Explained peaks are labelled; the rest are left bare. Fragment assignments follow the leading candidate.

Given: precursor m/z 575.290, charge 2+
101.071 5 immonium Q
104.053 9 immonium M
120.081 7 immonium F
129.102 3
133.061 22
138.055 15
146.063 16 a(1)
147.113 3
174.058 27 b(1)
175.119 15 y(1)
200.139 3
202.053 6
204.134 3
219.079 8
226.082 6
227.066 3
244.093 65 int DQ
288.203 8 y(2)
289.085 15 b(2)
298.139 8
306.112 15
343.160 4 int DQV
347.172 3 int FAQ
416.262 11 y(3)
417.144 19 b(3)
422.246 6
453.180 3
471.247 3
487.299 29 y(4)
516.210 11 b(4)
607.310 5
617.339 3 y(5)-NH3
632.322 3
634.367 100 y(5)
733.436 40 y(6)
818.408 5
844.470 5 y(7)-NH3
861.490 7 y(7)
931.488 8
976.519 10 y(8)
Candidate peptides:
* (+42.01)-MDQVFAQIR 99%
PTMs: acetylation on the N-terminus; Bonds covered: 8 of 8; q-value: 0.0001; From protein: Uncharacterized protein (Mp_5g00410, A0AAF6BDF8); Location: 1-9; Species: Marchantia polymorpha

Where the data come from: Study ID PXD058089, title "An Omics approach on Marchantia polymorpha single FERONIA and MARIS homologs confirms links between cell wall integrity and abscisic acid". Sample origin: Marchantia polymorpha. Conditions of this sample: run type: fraction series; material: thallus with rhizoids; pooled conditions: Tak-1, Tak-2, Mpfer-1, Mpmri-1; extract: strong cation exchange fractionation; fraction: SCX fraction 5. The protease used was trypsin. The fragmentation method was HCD, and the measurements were made on Q Exactive Plus.